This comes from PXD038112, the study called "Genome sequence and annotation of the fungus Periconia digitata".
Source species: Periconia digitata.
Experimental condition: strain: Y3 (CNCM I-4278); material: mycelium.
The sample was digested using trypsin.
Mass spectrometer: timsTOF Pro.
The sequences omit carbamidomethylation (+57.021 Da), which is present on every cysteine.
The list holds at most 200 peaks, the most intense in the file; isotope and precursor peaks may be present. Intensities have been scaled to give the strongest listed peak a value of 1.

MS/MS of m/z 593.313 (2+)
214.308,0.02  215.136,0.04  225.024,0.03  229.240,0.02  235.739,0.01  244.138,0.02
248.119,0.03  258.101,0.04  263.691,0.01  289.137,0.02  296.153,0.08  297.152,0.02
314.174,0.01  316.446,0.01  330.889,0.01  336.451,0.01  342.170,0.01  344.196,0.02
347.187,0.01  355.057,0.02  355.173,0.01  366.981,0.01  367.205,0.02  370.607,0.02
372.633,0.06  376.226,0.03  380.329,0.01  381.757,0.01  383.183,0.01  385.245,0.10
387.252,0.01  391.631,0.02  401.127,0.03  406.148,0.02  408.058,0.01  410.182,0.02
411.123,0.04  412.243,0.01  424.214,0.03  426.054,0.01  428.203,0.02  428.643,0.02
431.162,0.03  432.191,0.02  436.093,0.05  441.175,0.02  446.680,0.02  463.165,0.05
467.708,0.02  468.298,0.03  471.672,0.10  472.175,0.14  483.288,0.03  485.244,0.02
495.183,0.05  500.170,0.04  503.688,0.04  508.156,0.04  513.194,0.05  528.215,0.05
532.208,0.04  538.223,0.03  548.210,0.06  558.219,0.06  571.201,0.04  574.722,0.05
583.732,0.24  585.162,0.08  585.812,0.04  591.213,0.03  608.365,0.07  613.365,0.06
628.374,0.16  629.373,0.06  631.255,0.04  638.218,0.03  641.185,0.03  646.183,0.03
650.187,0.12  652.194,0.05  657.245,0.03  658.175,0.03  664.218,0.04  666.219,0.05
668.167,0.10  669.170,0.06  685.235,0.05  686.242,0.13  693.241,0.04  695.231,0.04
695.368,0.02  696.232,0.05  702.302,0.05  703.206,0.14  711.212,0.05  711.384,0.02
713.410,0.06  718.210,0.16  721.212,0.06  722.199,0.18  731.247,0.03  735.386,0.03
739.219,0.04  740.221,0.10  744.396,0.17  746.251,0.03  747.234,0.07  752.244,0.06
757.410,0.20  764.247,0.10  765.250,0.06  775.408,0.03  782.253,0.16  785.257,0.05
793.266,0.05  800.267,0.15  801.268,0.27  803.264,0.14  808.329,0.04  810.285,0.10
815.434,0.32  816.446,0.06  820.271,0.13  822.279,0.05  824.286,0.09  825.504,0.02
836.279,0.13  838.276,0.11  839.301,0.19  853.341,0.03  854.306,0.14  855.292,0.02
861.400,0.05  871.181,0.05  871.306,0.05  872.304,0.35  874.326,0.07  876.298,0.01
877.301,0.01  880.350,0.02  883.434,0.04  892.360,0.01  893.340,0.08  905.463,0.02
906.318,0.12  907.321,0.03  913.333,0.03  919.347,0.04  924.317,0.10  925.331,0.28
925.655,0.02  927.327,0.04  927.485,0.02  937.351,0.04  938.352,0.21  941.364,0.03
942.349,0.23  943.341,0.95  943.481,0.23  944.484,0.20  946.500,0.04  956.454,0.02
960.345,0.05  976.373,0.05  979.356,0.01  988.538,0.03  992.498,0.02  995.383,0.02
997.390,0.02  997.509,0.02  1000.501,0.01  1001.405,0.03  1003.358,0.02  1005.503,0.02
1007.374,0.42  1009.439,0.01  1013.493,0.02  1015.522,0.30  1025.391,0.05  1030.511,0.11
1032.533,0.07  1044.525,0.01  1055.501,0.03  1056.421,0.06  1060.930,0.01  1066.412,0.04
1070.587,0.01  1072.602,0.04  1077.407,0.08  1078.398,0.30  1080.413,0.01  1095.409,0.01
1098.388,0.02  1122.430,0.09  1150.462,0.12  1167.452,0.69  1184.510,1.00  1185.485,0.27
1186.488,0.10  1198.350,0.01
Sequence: AVAEAMEVIPR (90%)
Mods: none
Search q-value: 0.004
Protein's organism: Periconia digitata
Observed mass: 1184.611 Da
Residues whose order the peaks leave open: A1-V2, A3-E4, I9-R11
Peak assignments: 385.25 y3, 613.37 y5, 744.40 y6, 815.43 y7, 1015.52 y9, 702.30 b7, 997.51 y9-H2O, 424.21 b5-H2O